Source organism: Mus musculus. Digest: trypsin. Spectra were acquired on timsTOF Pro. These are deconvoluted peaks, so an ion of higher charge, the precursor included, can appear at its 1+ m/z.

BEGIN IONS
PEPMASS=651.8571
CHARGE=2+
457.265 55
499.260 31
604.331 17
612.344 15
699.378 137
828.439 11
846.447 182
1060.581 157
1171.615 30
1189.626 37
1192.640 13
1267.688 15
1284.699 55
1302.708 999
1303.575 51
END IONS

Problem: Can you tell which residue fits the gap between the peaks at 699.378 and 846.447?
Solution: Difference 147.069, in line with phenylalanine (F) (residue mass 147.068).

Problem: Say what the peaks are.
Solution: b3 457.265, y5 499.260, b4 604.331, y6 612.344, y7 699.378, y8-H2O 828.439, y8 846.447, y9 1060.581, y10-H2O 1171.615, y10 1189.626, prec 1302.708

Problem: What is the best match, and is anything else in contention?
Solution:
1) LEK(hib)FSISAHGK (prob. 90%)

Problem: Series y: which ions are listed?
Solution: y5, y6, y7, y8, y9 and y10.

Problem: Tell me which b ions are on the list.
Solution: b3 and b4.

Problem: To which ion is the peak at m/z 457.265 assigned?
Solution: The peak at m/z 457.265 is b3: the first 3 residues (LEK), charge 1+.

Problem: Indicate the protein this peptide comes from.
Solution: ATP-binding cassette sub-family F member 1 (Abcf1, Q6P542), residues 298 to 308.